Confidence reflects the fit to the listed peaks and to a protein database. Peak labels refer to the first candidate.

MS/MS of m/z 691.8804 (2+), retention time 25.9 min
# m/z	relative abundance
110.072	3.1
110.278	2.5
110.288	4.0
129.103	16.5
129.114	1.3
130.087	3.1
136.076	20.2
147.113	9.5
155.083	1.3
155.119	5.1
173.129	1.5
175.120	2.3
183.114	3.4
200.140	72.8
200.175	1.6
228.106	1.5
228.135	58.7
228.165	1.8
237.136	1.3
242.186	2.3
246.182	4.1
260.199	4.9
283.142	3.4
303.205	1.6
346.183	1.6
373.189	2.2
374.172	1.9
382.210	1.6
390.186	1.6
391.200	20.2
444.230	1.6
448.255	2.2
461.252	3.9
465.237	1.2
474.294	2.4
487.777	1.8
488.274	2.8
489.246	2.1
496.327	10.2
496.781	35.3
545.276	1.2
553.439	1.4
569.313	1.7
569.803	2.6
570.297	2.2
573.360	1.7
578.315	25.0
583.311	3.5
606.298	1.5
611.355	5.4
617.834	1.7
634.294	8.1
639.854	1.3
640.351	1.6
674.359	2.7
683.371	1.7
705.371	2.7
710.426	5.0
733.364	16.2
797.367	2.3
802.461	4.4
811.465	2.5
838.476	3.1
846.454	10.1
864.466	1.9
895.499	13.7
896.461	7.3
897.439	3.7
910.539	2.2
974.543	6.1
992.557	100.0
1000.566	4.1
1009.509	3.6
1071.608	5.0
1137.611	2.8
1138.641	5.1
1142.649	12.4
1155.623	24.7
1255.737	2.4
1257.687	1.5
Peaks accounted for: 147.113 y1, 260.199 y2, 496.327 y4, 611.355 y5, 710.426 y6, 838.476 y7, 895.499 y8, 448.255 y8^2, 992.557 y9, 496.781 y9^2, 1155.623 y10, 578.315 y10^2, 228.135 b2, 391.200 b3, 545.276 b5, 129.103 y1-H2O, 130.087 y1-NH3, 242.186 y2-H2O, 974.543 y9-H2O, 487.777 y9-H2O^2, 488.274 y9-NH3^2, 1137.611 y10-H2O, 569.313 y10-H2O^2, 569.803 y10-NH3^2, 373.189 b3-H2O, 374.172 b3-NH3, 200.140 a2, 683.371 parent-NH3^2, 155.083 int. PG, 237.136 int. HV, 283.142 int. PGQ, 382.210 int. PGQV, 634.294 int. PGQVDH, 110.072 imm. H, 136.076 imm. Y
Ranking: {"NIYPGQVDHVLK": 0.99}
Modified residues: none | Error: +7.8 ppm | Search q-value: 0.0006 | Source protein: Phenylacetate-coenzyme A ligase (SAMN02745219_00225, A0A1M6APC6) | Protein positions: 338-349 | Neutral mass: 1381.746 Da

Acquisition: Sampled organism(s): Desulfofundulus sp. TPOSR. Conditions of this sample: strain: TPOSR (DSM 110707); genome: GCF_011393055.1; material: cells; treatment: lactate (20 mM) as electron donor; time: mid-exponential phase. Protein digestion was performed with trypsin. Peptides were fragmented with HCD and the spectra were recorded on Orbitrap Exploris 480.